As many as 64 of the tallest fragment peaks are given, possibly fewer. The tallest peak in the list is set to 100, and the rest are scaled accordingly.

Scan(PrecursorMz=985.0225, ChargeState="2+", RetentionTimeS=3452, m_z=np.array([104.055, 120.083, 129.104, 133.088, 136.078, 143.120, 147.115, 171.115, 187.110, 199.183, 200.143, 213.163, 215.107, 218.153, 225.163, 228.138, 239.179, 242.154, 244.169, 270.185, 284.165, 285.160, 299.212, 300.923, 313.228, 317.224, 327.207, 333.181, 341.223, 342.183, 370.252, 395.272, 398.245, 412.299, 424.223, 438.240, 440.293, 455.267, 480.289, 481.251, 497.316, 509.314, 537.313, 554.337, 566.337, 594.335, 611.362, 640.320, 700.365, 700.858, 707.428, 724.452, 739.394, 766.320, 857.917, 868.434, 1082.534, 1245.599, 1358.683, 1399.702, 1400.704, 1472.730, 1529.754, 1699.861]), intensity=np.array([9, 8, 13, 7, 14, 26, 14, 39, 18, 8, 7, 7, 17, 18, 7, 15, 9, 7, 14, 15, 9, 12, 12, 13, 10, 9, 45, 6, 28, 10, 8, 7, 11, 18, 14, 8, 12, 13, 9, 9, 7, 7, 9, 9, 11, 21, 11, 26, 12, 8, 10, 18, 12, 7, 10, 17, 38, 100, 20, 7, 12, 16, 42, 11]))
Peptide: AVVGLGNIYVDEVC[Carbamidomethyl]YVAK (99%)
Modifications: carbamidomethylation on C14
Elemental formula: C89H141N21O27S
Calculated monoisotopic mass: 1968.0026 Da
Precursor error: +14.1 ppm
Bond coverage: 15 of 17
Protein match: Formamidopyrimidine-DNA glycosylase (mutM, A0A1D2JZZ8)
Protein positions: 167-184
Measured neutral mass: 1968.030 Da
Residues whose order the peaks leave open: A1-V2, V10-D11
Peak identities: 129.104 y1-18, 136.078 imm(Y), 143.120 a2, 147.115 y1, 171.115 b2, 187.110 int VD-28, 200.143 y2-18, 215.107 int VD, 218.153 y2, 228.138 int NI, 270.185 b3, 285.160 int LGN, 299.212 y3-18, 317.224 y3, 327.207 b4, 342.183 int GLGN, 398.245 int LGNI, 412.299 a5, 440.293 b5, 480.289 y4, 497.316 b6, 594.335 b7-17, 611.362 b7, 640.320 y5, 724.452 b8, 739.394 y6, 868.434 y7, 1082.534 y9, 1245.599 y10, 1358.683 y11, 1472.730 y12, 1529.754 y13, 1699.861 y15

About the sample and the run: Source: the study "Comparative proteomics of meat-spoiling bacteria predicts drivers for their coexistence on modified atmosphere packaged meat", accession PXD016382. Digestion of the proteins employed trypsin. MS instrument: Q Exactive HF-X | fragmentation: HCD.